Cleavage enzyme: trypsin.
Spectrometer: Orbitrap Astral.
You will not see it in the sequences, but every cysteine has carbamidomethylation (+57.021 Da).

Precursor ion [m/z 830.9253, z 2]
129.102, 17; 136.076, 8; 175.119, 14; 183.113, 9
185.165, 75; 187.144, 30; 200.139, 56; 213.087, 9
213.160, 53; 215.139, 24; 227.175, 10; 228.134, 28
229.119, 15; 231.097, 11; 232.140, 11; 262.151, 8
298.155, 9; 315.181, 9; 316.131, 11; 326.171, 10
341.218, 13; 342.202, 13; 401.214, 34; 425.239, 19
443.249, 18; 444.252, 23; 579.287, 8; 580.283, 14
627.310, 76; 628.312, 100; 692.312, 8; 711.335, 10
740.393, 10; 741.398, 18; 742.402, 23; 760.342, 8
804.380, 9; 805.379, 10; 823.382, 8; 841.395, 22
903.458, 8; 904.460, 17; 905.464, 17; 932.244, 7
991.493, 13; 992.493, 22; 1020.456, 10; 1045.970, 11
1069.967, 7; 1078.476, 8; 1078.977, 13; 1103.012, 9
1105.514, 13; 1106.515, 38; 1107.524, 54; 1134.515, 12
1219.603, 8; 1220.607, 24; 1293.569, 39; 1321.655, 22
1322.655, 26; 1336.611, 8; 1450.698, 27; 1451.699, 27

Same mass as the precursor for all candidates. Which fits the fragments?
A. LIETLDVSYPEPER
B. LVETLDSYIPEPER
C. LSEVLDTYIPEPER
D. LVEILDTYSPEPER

B: LVETLDSYIPEPER. Ion types: b and y; matched: 4 for A, 9 for B, 5 for C and 5 for D.

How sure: almost certain
Peaks accounted for: 136.076 Y immonium, 175.119 y1, 185.165 a2, 213.160 b2, 342.202 b3, 401.214 y3, 425.239 b4-H2O, 443.249 b4, 627.310 y5, 740.393 y6, 903.458 y7, 1105.514 y9